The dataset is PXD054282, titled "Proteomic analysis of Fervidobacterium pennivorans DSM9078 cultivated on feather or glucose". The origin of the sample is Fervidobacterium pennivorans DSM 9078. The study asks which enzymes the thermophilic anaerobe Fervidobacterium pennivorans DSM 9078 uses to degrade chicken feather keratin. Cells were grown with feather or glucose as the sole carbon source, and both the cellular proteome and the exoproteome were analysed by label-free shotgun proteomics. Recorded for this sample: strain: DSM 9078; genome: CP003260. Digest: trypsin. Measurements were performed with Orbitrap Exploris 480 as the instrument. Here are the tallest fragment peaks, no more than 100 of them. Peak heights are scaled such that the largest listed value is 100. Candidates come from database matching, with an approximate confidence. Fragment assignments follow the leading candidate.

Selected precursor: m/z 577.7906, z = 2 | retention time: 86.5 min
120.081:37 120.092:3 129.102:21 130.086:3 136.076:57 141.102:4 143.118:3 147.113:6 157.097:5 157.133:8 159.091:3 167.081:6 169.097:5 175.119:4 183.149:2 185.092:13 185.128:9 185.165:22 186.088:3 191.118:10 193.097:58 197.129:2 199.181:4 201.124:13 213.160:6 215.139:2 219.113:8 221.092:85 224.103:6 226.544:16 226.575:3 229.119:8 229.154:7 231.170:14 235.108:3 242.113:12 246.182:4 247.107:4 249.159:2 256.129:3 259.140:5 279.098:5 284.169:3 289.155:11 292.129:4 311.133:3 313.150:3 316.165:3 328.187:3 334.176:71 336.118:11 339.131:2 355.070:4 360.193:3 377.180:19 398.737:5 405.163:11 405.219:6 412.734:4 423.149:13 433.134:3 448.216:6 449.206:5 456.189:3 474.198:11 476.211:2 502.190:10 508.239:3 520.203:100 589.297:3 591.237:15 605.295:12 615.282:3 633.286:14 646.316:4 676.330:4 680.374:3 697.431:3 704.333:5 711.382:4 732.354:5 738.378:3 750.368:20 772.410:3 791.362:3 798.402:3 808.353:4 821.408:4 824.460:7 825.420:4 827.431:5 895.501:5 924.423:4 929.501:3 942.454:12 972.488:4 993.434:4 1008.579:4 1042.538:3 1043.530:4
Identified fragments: 136.076: immonium Y, 193.097: a2, 213.160: y2-H2O, 221.092: b2, 224.103: internal-PSG-H2O, 231.170: y2, 242.113: internal-PSG, 256.129: internal-APS, 313.150: internal-APSG, 316.165: b3-H2O, 328.187: y3-H2O, 334.176: b3, 336.118: internal-GYD, 405.219: b4, 423.149: internal-SGYD, 449.206: internal-GYDL, 520.203: internal-PSGYD, 589.297: b6, 633.286: internal-PSGYDL, 646.316: b7, 732.354: y7-H2O, 750.368: y7, 791.362: b8-H2O, 821.408: y8
Peptide matches:
1. GYLAPSGYDLV [very strong, 99%]
Calculated monoisotopic mass: 1153.5655 Da | Mass error: +1.0 ppm | Matched intensity: 51% | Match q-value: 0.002 | Species: Fervidobacterium pennivorans | Observed mass: 1153.567 Da | Termini: one end was not made by the enzyme | Residues the ladder does not order: G1-Y2, P5-S6, Y8-D9, L10-V11